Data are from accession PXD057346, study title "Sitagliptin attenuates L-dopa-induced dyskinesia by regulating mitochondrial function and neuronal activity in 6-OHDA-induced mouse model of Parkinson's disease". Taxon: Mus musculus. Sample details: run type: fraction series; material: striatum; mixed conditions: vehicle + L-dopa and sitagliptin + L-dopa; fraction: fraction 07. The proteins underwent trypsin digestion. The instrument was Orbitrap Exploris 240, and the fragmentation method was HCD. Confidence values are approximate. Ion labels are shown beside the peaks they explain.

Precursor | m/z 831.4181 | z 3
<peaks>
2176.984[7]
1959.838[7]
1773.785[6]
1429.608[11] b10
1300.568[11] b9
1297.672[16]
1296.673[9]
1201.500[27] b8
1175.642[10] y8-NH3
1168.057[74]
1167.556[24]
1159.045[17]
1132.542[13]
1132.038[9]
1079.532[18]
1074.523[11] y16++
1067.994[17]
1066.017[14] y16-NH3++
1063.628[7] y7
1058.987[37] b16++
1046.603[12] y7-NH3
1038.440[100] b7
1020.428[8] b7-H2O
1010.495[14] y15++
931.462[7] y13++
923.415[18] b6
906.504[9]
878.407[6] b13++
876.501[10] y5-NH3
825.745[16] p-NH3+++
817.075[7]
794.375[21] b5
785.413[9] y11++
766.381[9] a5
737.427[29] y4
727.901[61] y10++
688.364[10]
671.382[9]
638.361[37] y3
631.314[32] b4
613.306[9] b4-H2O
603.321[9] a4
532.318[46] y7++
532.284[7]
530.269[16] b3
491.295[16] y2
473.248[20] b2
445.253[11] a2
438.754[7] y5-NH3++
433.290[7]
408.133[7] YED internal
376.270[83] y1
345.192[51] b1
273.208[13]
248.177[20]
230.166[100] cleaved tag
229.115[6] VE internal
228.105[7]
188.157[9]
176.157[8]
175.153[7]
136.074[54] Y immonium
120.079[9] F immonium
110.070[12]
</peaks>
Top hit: (tmt)-DQGTYEDYVEGLRVFDK(tmt) (confidence 99%)
Elemental formula: C106[13C]8H172N24[15N]2O36
Mass error: -12.5 ppm
Backbone bonds with an ion: 14 of 16
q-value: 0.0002
Source protein: Myosin light polypeptide 6 (Myl6, Q60605)
Residues: 82-98